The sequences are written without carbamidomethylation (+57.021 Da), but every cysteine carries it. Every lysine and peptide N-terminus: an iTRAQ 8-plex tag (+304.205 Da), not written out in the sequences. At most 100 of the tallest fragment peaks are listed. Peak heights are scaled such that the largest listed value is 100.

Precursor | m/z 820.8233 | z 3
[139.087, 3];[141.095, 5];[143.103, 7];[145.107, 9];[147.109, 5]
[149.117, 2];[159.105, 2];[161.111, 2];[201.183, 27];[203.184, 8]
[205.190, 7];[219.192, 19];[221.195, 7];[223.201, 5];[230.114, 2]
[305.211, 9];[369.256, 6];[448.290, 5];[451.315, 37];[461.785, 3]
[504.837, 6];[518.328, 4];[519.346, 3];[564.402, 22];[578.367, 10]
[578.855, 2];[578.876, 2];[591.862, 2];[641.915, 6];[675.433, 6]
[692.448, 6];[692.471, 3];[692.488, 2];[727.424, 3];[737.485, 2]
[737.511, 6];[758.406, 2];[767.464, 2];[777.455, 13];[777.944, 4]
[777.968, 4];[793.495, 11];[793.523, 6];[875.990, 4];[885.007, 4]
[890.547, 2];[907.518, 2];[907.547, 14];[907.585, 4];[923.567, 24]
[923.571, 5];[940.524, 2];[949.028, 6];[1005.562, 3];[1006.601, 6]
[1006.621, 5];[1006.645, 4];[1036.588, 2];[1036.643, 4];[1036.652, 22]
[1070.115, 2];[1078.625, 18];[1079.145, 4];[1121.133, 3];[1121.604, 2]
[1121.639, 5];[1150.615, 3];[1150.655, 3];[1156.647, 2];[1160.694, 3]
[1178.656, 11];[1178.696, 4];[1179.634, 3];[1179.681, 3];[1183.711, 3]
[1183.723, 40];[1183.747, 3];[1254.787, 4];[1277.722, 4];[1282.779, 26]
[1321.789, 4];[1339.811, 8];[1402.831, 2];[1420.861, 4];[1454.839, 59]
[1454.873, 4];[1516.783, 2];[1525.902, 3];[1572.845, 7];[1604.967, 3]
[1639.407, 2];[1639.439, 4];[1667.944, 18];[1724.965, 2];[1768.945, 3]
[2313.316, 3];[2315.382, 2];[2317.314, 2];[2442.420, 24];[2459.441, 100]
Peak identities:
- 451.32: y1
- 564.40: y2
- 692.47: y3
- 793.50: y4
- 907.55: y5
- 1006.62: y6
- 1121.64: y7
- 1178.66: y8
- 1277.72: y9
- 737.51: b1
- 369.26: b1++
- 923.57: b3
- 1036.65: b4
- 1183.72: b5
- 1282.78: b6
- 1339.81: b7
- 1454.84: b8
- 777.46: b9++
- 1667.94: b10
- 885.01: b11++
- 949.03: b12++
- 1005.56: b13++
- 675.43: y3-NH3
- 1321.79: b7-H2O
- 875.99: b11-H2O++
- 940.52: b12-NH3++
- 1254.79: a6
- 230.11: internal TQ
- 305.21: whole tag
Top candidate: KGELFVGDVNTQLK
Est. probability: 0.99
Modifications: only the fixed ones; Molecular formula: C90[13C]21H186N27[15N]3O31; Calculated monoisotopic mass: 2459.4516 Da; Precursor mass error: -1.4 ppm; Order not shown by the fragments: G2-E3

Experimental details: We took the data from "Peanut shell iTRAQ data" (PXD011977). The sample was obtained from Arachis hypogaea. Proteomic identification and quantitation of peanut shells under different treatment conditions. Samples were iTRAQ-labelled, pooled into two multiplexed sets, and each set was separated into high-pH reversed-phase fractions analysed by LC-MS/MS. Recorded for this sample: run type: fraction series; material: shell; extract: high-pH reversed-phase peptide fraction; itraq channels: mixed treatment conditions. Protein digestion was performed with trypsin. Acquisition instrument: TripleTOF 5600.